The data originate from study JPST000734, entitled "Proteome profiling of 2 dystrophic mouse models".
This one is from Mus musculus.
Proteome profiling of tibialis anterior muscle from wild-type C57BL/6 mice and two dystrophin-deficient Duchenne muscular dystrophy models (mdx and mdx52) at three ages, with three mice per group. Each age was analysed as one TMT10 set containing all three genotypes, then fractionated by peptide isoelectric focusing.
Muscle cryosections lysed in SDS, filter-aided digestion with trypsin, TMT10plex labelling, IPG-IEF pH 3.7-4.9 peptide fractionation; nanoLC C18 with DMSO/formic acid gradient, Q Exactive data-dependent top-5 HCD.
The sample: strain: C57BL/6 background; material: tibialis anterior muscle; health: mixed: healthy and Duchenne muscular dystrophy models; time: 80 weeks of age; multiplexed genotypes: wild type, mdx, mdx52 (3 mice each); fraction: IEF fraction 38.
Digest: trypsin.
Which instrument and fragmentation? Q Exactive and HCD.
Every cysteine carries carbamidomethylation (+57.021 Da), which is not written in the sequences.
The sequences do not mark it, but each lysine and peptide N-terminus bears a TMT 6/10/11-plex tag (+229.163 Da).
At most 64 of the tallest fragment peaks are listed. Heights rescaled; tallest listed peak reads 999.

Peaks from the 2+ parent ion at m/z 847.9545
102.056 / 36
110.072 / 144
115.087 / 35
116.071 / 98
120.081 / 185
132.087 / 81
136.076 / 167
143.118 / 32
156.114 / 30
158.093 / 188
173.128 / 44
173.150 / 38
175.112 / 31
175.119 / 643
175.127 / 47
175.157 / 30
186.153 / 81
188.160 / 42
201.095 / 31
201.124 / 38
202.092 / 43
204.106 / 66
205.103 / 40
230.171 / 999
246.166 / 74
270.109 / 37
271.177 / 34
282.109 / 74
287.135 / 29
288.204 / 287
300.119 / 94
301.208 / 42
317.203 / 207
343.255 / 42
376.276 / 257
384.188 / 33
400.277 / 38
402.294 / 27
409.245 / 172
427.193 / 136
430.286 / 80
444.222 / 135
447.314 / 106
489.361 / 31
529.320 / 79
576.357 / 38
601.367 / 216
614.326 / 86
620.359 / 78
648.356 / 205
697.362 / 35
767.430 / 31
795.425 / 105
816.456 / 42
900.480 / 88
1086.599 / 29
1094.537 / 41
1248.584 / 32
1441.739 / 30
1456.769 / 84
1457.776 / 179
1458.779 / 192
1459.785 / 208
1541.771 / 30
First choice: SLW[Dioxidation]FPSDLAELR
Confidence in the match: 0.90
Theoretical neutral mass: 1693.8878 Da
Intensity explained: 53%
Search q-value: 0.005
Measured neutral mass: 1693.894 Da
Residues the ladder does not order: P5-D7, L8-E10
Ions assigned: [(175.12, "y1"), (288.20, "y2"), (601.37, "y5"), (900.48, "y8"), (317.20, "b1"), (430.29, "b2"), (648.36, "b3"), (795.43, "b4"), (1094.54, "b7"), (158.09, "y1-17"), (271.18, "y2-17"), (1248.58, "y10-17"), (402.29, "a2"), (620.36, "a3"), (767.43, "a4"), (282.11, "int PSD-18"), (300.12, "int PSD"), (102.06, "imm E"), (120.08, "imm F"), (230.17, "whole tag")]